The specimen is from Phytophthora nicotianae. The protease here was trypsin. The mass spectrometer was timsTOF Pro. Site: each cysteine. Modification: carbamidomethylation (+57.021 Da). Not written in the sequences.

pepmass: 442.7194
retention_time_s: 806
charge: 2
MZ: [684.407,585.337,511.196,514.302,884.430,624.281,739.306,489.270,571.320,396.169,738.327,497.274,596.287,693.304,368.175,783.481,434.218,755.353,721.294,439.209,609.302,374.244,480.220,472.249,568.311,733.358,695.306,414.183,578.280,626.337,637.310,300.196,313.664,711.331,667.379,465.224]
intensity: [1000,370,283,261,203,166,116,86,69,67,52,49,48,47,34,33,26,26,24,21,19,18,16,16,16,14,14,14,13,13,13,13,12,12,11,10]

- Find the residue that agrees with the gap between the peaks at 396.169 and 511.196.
  The difference is 115.027, which corresponds to aspartate (D), residue mass 115.027.

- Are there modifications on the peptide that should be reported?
  Yes; cyclisation to pyroglutamate on the N-terminus.

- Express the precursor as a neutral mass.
  883.424 Da, obtained as 2 × (m/z − 1.00728).

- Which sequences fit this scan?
  [Gln->pyro-Glu]-QFHDLNK, 0.99

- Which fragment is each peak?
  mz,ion
511.196,b4
884.430,p
624.281,b5
489.270,y4
396.169,b3
738.327,b6
596.287,a5
368.175,a3
721.294,b6-NH3
609.302,y5-NH3
374.244,y3
480.220,int(HDLN)
472.249,y4-NH3
626.337,y5
313.664,y5 2+
Likely interfering peptide: TVVAPIER, charge 2, m/z 442.76; its peaks: b3 300.196, y4 514.302, y5 585.337, y6 684.407, y7 783.481